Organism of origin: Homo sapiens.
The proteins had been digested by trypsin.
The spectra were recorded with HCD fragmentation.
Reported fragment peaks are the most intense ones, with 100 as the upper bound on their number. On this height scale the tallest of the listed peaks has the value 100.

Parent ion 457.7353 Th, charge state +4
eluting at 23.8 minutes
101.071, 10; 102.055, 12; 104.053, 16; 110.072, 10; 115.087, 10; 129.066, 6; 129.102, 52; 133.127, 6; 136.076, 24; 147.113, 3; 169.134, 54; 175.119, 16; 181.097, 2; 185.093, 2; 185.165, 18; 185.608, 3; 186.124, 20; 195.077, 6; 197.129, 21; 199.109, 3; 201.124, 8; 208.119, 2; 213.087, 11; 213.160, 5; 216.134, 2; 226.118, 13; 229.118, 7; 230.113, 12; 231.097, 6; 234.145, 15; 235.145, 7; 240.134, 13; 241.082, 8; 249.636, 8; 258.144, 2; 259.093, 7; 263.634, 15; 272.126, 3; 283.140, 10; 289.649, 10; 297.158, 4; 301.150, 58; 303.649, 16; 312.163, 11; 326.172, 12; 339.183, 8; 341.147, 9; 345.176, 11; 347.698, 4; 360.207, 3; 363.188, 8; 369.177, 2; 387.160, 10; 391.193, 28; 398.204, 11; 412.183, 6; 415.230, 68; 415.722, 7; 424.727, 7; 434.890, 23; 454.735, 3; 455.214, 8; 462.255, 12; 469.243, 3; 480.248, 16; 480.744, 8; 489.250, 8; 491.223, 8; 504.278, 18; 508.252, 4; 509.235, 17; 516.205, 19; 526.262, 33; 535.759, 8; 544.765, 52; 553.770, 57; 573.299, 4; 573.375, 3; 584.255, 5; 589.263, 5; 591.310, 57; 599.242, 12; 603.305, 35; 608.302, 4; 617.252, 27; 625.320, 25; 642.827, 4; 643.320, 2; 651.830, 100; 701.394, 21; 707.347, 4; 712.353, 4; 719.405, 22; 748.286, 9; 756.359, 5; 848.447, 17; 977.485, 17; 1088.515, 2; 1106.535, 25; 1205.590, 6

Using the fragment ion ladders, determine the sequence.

Taking the precursor at m/z 457.7353 with its charge of 4+, we get a neutral mass of 1826.912 Da.

The y series is read from the C-terminus and starts from water plus a proton (19.018):
y1 175.119: +156.101 = R
y3 391.193: +216.074 = a gap that may be D + T, or E + S (this step gives no order)
y4 504.278: +113.085 = L/I
y5 591.310: +87.032 = S
y6 719.405: +128.095 = K
y7 848.447: +129.042 = E
y8 977.485: +129.038 = E
y9 1106.535: +129.050 = E
From the final y ion to the full peptide (MH+): 721.38 = a gap (residues unknown)

The b-ion series, read from the N-terminus, with a start of 1.007 (one proton):
b2 186.124: +185.117 = a gap that may be G + K (this step gives no order)
b3 301.150: +115.026 = D
b4 398.204: +97.054 = P
b5 526.262: +128.058 = Q

From b 526.262, y 1106.535 and the neutral mass: 196.13 = a gap that may be P + V (this step gives no order)

Result: [gap 185.117]DPQ[gap 196.13]EEEKSL[gap 216.074]R, incomplete where a mass is shown. Mass does not tell L from I, so L stands for either.

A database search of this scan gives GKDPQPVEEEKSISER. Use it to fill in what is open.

185.117 = GK (calculated 185.116)
196.13 = PV (calculated 196.121)
216.074 = SE (calculated 216.075)
Total: 1826.901 Da calculated, 1826.912 Da from the precursor.

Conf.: 0.99
Peaks accounted for: 101.071: immonium Q, 102.055: immonium E, 169.134: PV-CO internal, 175.119: y1, 185.093: DP-CO internal, 186.124: b2, 197.129: PV internal, 201.124: SI internal, 213.087: DP internal, 216.134: KS internal, 226.118: PQ internal, 229.118: VE internal, 231.097: EE-CO internal, 240.134: EK-H2O internal, 241.082: EE-H2O internal, 258.144: EK internal, 259.093: EE internal, 263.634: b5(2+), 283.140: b3-H2O, 301.150: b3, 303.649: b6-NH3(2+), 312.163: b6(2+), 326.172: PVE internal, 341.147: DPQ internal, 345.176: EKS internal, 360.207: y6(2+), 391.193: y3, 398.204: b4, 415.722: y7-H2O(2+), 424.727: y7(2+), 434.890: y11(3+), 455.214: PVEE internal, 469.243: KDPQ internal, 480.248: y8-H2O(2+), 489.250: y8(2+), 504.278: y4, 508.252: b5-H2O, 509.235: b5-NH3, 526.262: b5, 544.765: y9-H2O(2+), 553.770: y9(2+), 573.299: y5-H2O, 584.255: PVEEE internal, 591.310: y5, 603.305: y10(2+), 642.827: y11-H2O(2+), 643.320: y11-NH3(2+), 651.830: y11(2+), 701.394: y6-H2O, 707.347: y12-NH3(2+), 712.353: PVEEEK internal, 719.405: y6, 848.447: y7, 977.485: y8, 1088.515: y9-H2O, 1106.535: y9